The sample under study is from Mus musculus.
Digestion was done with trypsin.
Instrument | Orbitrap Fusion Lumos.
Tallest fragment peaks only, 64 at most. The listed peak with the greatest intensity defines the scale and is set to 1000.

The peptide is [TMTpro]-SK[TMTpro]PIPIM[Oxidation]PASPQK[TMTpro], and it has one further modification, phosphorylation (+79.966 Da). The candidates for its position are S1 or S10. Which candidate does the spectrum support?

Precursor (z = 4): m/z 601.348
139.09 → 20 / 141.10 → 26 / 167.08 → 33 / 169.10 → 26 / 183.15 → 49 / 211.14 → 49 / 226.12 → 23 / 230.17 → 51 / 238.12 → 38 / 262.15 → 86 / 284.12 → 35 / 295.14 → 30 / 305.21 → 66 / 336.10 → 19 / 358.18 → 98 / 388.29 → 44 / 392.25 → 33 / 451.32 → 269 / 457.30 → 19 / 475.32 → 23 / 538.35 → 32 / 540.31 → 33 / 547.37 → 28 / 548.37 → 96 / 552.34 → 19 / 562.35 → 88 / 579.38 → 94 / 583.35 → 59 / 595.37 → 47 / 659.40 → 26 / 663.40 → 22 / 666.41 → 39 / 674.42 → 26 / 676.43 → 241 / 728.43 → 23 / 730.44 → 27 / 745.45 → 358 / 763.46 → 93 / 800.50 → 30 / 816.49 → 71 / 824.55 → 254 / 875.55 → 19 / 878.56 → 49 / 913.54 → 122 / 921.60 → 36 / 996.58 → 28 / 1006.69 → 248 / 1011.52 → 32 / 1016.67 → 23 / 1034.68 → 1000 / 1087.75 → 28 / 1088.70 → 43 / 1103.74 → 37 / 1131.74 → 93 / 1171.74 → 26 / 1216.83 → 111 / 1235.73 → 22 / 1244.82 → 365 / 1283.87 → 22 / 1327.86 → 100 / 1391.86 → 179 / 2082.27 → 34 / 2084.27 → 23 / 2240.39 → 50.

The assignment to S10 agrees with b2 at 824.55, b4 at 1034.68 and b6 at 1244.82, while the assignment to S1 does not. The modification is on S10: [TMTpro]-SK[TMTpro]PIPIM[Oxidation]PAS[Phospho]PQK[TMTpro].

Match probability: 0.99
What each peak is:
* 141.10 = int PA-CO
* 169.10 = int PA
* 183.15 = int PI-CO
* 211.14 = int PI
* 226.12 = int PQ
* 305.21 = intact tag
* 336.10 = int PAS[Phospho]
* 358.18 = int PIM[Oxidation]
* 392.25 = b1
* 451.32 = y1
* 562.35 = y2-NH3
* 579.38 = y2
* 659.40 = y3-NH3
* 676.43 = y3
* 745.45 = y4-H3PO4
* 816.49 = y5-H3PO4
* 824.55 = b2
* 913.54 = y6-H3PO4
* 921.60 = b3
* 1006.69 = a4
* 1011.52 = y6
* 1016.67 = b4-H2O
* 1034.68 = b4
* 1103.74 = a5
* 1131.74 = b5
* 1216.83 = a6
* 1244.82 = b6
* 1327.86 = b7-CH4SO
* 1391.86 = b7